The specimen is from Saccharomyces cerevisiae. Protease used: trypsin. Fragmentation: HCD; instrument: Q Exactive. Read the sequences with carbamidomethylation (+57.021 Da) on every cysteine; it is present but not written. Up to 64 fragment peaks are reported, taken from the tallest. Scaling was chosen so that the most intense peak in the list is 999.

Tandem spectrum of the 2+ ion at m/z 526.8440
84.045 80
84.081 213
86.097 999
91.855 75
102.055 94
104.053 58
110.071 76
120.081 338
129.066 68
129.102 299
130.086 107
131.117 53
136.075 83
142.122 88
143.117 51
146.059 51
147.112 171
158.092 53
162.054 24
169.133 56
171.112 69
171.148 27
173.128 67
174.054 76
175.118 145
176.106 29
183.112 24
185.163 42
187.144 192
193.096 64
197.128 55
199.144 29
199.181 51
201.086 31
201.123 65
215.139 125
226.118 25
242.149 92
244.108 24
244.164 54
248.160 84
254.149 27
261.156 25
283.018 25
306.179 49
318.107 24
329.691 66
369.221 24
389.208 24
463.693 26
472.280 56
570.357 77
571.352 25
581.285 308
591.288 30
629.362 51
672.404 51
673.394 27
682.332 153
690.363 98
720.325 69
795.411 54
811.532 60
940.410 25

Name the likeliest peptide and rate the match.
IQLKPVLNK
Match probability: 90%

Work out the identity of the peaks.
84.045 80 Q-NH3 immonium
84.081 213 K-NH3 immonium
86.097 999 L/I immonium
91.855 75 none
102.055 94 none
104.053 58 none
110.071 76 none
120.081 338 none
129.066 68 none
129.102 299 y1-H2O
130.086 107 y1-NH3
131.117 53 none
136.075 83 none
142.122 88 none
143.117 51 none
146.059 51 none
147.112 171 y1
158.092 53 none
162.054 24 none
169.133 56 none
171.112 69 none
171.148 27 none
173.128 67 none
174.054 76 none
175.118 145 none
176.106 29 none
183.112 24 none
185.163 42 none
187.144 192 none
193.096 64 none
197.128 55 none
199.144 29 none
199.181 51 none
201.086 31 none
201.123 65 none
215.139 125 none
226.118 25 none
242.149 92 b2
244.108 24 none
244.164 54 none
248.160 84 none
254.149 27 none
261.156 25 y2
283.018 25 none
306.179 49 none
318.107 24 none
329.691 66 none
369.221 24 none
389.208 24 none
463.693 26 none
472.280 56 none
570.357 77 y5
571.352 25 none
581.285 308 none
591.288 30 none
629.362 51 none
672.404 51 none
673.394 27 none
682.332 153 none
690.363 98 none
720.325 69 none
795.411 54 none
811.532 60 y7
940.410 25 none

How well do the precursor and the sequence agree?
Compared with the calculated m/z (526.8450), the error amounts to -1.8 ppm.

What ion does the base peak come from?
Ion L/I immonium is the peak at m/z 86.097: the immonium ion of leucine or isoleucine.

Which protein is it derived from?
Inositol hexakisphosphate and diphosphoinositol-pentakisphosphate kinase (VIP1, Q06685), residues 624 to 632.

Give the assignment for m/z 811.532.
Assignment for m/z 811.532: y7, i.e. the last 7 residues (LKPVLNK), charge 1+.